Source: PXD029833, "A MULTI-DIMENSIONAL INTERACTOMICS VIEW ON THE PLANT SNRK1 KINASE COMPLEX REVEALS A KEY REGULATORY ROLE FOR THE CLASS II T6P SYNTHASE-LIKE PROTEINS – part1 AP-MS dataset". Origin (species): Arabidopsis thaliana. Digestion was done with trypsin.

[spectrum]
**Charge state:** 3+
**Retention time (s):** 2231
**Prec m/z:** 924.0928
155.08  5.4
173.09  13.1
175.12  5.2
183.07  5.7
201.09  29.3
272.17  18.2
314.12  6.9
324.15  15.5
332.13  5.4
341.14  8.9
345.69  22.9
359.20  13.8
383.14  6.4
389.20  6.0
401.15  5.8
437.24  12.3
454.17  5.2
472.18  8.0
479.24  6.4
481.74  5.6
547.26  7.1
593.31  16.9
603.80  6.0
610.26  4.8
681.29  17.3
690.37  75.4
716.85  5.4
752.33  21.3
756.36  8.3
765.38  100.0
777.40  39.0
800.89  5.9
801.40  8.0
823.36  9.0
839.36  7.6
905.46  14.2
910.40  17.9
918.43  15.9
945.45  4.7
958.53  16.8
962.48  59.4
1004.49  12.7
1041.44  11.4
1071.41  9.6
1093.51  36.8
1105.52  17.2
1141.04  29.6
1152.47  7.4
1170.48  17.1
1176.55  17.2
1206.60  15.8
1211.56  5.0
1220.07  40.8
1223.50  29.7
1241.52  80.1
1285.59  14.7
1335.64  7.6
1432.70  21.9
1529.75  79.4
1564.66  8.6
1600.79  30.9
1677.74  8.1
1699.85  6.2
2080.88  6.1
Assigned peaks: 173.09 a2; 175.12 y1; 183.07 b2-H2O; 201.09 b2; 272.17 y2; 314.12 b3-H2O; 324.15 int(PPE); 332.13 b3; 345.69 y6++; 359.20 y3; 389.20 y7++; 401.15 b4-H2O; 437.24 int(PPEL); 472.18 b5-H2O; 479.24 y4-NH3; 481.74 y9++; 547.26 y10++; 593.31 y5; 603.80 y11++; 690.37 y6; 716.85 y13++; 756.36 y14-H2O++; 765.38 y14++; 777.40 y7; 800.89 y15++; 801.40 y15++ isotope; 905.46 y8; 945.45 y9-NH3; 962.48 y9; 1004.49 y19++; 1071.41 b11; 1093.51 y10; 1105.52 y21++; 1141.04 y22++; 1152.47 b12-H2O; 1170.48 b12; 1176.55 y23++; 1206.60 y11; 1211.56 y24-NH3++; 1220.07 y24++; 1223.50 b13-H2O; 1241.52 b13; 1285.59 y25++; 1335.64 y12; 1432.70 y13; 1529.75 y14; 1564.66 b16; 1600.79 y15; 1677.74 b17; 1699.85 y16; 2080.88 b21
Putative peptide: EAMSAASDGNHVAPPELMGQSPPHSPR [99%]
Monoisotopic mass: 2769.2599 Da; Precursor error: -1.2 ppm; Explained intensity: 87%; Bonds covered: 21 of 26; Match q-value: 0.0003; Precursor neutral mass: 2769.257 Da